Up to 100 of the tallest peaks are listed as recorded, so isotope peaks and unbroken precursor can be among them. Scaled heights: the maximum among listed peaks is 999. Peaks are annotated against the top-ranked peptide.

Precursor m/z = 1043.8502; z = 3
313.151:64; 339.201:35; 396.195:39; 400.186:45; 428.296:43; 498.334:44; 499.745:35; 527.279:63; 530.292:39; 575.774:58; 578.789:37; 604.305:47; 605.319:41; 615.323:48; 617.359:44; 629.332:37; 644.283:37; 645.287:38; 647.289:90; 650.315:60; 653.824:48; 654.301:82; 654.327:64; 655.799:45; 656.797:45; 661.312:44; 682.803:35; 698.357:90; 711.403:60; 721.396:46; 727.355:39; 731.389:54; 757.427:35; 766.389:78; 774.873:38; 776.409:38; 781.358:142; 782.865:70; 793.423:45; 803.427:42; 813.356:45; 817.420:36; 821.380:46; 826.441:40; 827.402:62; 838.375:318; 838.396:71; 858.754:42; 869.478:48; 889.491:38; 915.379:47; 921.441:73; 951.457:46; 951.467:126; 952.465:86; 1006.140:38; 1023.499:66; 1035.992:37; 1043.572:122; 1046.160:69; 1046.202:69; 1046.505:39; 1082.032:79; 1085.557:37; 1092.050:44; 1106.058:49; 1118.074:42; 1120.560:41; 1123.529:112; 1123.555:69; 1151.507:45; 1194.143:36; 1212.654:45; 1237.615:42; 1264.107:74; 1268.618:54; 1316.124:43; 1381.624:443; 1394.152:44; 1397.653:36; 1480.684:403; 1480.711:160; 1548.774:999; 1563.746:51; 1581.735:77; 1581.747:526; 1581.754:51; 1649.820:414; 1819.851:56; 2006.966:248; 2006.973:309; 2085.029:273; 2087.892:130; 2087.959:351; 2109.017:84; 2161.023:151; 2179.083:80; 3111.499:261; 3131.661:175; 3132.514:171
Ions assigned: y14 = 1548.774, b14 = 1381.624, y15 = 1649.820, b15 = 1480.684, y7 = 838.375, b20 = 2006.966, b22-H2O = 2161.023, y6 = 781.358, b22 = 2179.083, y14-NH3++ = 766.389, b16 = 1581.735, b9 = 921.441, y10 = 1123.555, internal PSQ = 313.151, internal PSQIT = 527.279, y5 = 650.315, b16-H2O = 1563.746, b6 = 604.305, y8 = 951.457
Match: YINGGVDTTSSTNAVTPSQITALGMWDTTK (90%)
Modified residues: none
Formula: C134H213N35O49S
Precursor mass error: +10.1 ppm
Share of listed intensity explained: 38%
From protein: Uncharacterized protein (D1632_17050, A0A3M7L5L1)
Protein positions: 156-185

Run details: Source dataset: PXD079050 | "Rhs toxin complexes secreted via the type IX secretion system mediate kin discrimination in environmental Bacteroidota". The sample under study is from Chryseobacterium nematophagum. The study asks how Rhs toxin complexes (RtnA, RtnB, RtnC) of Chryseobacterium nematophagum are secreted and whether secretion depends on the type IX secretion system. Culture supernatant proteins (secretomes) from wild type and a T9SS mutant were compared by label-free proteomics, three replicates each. Sample details: material: culture supernatant (secreted proteins); genotype: wild type; time: overnight culture; extract: TCA precipitation. Digestion enzyme: trypsin. Spectra from timsTOF HT.